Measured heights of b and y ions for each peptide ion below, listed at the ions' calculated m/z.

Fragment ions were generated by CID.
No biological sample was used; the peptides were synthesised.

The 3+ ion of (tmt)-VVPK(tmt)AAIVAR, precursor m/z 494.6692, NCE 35
175.12 / 0.280 (y1)
229.66 / 0.250 (y4++)
246.16 / 0.020 (y2)
329.24 / 0.290 (b1)
345.22 / 0.040 (y3)
428.31 / 0.280 (b2)
441.81 / 0.120 (b4++)
458.31 / 0.160 (y4)
477.33 / 0.160 (b5++)
479.32 / 0.120 (y7++)
512.85 / 0.660 (b6++)
527.85 / 0.850 (y8++)
529.35 / 0.110 (y5)
569.39 / 0.980 (b7++)
577.38 / 0.620 (y9++)
600.38 / 0.050 (y6)
618.93 / 0.980 (b8++)
654.44 / 1.000 (b9++)
1054.69 / 0.030 (y8)
1153.76 / 0.020 (y9)

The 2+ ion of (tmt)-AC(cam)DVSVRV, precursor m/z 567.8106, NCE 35
230.65 / 0.070 (y4++)
274.19 / 0.020 (y2)
301.21 / 0.050 (b1)
373.26 / 0.040 (y3)
460.29 / 0.220 (y4)
461.24 / 0.130 (b2)
509.27 / 0.450 (b7++)
576.26 / 1.000 (b3)
674.38 / 0.030 (y6)
675.33 / 0.120 (b4)
762.37 / 0.160 (b5)
834.41 / 0.070 (y7)
861.43 / 0.140 (b6)

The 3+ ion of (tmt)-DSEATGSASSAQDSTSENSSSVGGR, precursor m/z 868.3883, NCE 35
289.16 / 0.588 (y3)
345.20 / 0.025 (b1)
388.23 / 0.262 (y4)
432.23 / 0.025 (b2)
475.26 / 0.400 (y5)
561.27 / 0.187 (b3)
562.29 / 0.450 (y6)
584.27 / 0.025 (y12++)
632.31 / 0.275 (b4)
641.78 / 0.037 (y13++)
649.33 / 0.363 (y7)
705.81 / 0.100 (y14++)
733.36 / 0.238 (b5)
741.33 / 0.075 (y15++)
763.37 / 0.525 (y8)
784.84 / 0.062 (y16++)
790.38 / 0.150 (b6)
828.36 / 0.113 (y17++)
877.41 / 0.200 (b7)
892.41 / 0.313 (y9)
907.39 / 0.025 (y19++)
935.90 / 0.025 (y20++)
948.45 / 0.437 (b8)
979.44 / 0.562 (y10)
1021.95 / 1.000 (y22++)
1035.48 / 0.325 (b9)
1080.49 / 0.187 (y11)
1086.47 / 0.012 (y23++)
1122.51 / 0.262 (b10)
1167.52 / 0.187 (y12)
1193.55 / 0.313 (b11)
1282.55 / 0.200 (y13)
1321.61 / 0.213 (b12)
1410.61 / 0.113 (y14)
1436.63 / 0.137 (b13)
1481.65 / 0.037 (y15)
1523.67 / 0.050 (b14)
1568.68 / 0.025 (y16)
1624.71 / 0.062 (b15)
1711.75 / 0.025 (b16)
1840.79 / 0.050 (b17)

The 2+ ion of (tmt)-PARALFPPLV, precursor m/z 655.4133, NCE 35
231.17 / 0.020 (y2)
328.22 / 0.090 (y3)
369.74 / 0.040 (b5++)
398.26 / 0.020 (b2)
425.28 / 0.810 (y4)
443.28 / 0.160 (b6++)
491.81 / 0.650 (b7++)
540.33 / 0.490 (b8++)
554.36 / 0.030 (b3)
572.34 / 0.040 (y5)
596.87 / 0.920 (b9++)
625.40 / 0.030 (b4)
738.48 / 0.100 (b5)
885.55 / 1.000 (b6)
912.57 / 0.020 (y8)
982.60 / 0.020 (b7)
983.60 / 0.020 (y9)
1192.74 / 0.010 (b9)

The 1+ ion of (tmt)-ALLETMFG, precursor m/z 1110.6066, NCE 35
414.29 / 0.160 (b2)
527.38 / 0.200 (b3)
656.42 / 0.500 (b4)
757.47 / 0.600 (b5)
888.51 / 0.960 (b6)
1035.57 / 1.000 (b7)

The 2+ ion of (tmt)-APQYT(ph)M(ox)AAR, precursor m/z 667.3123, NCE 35
246.16 / 0.090 (y2)
301.21 / 1.000 (b1)
317.19 / 0.120 (y3)
398.26 / 0.010 (b2)
464.23 / 0.730 (y4)
468.69 / 0.110 (y7++)
517.21 / 0.090 (y8++)
526.32 / 0.120 (b3)
645.24 / 0.080 (y5)
689.38 / 0.120 (b4)
808.31 / 0.040 (y6)
870.40 / 0.010 (b5)
936.36 / 0.320 (y7)
1017.43 / 0.040 (b6)
1033.42 / 0.720 (y8)
1088.47 / 0.100 (b7)
1159.51 / 0.130 (b8)

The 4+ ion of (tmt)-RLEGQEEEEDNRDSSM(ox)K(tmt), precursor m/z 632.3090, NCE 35
314.70 / 0.043 (b3++)
471.76 / 0.130 (b6++)
536.29 / 0.130 (b7++)
541.78 / 1.000 (y7++)
572.28 / 0.087 (b12+++)
599.29 / 0.043 (y8++)
600.81 / 0.130 (b8++)
610.34 / 0.087 (y3)
663.81 / 0.043 (y9++)
665.33 / 0.087 (b9++)
697.38 / 0.043 (y4)
722.84 / 1.000 (b10++)
728.33 / 0.043 (y10++)